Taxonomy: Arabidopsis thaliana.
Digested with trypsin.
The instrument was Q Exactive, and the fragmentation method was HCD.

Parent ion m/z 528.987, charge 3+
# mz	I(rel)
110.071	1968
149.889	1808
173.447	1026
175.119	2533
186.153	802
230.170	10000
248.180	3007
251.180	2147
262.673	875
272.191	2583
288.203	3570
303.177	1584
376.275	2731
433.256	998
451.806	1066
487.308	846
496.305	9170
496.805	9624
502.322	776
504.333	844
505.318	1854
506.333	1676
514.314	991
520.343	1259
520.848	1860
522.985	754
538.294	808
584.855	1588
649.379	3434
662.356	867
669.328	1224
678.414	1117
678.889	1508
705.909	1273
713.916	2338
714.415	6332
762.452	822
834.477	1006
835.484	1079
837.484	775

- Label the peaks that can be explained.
  230.170 -> intact tag, 288.203 -> y2, 649.379 -> b7(2+), 175.119 -> y1, 110.071 -> imm. H, 584.855 -> b6(2+), 451.806 -> b4(2+), 522.985 -> prec-H2O(3+)

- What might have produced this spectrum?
  #1 (tmt)-TK(tmt)LTHEELR	0.99

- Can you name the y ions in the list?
  y1 and y2.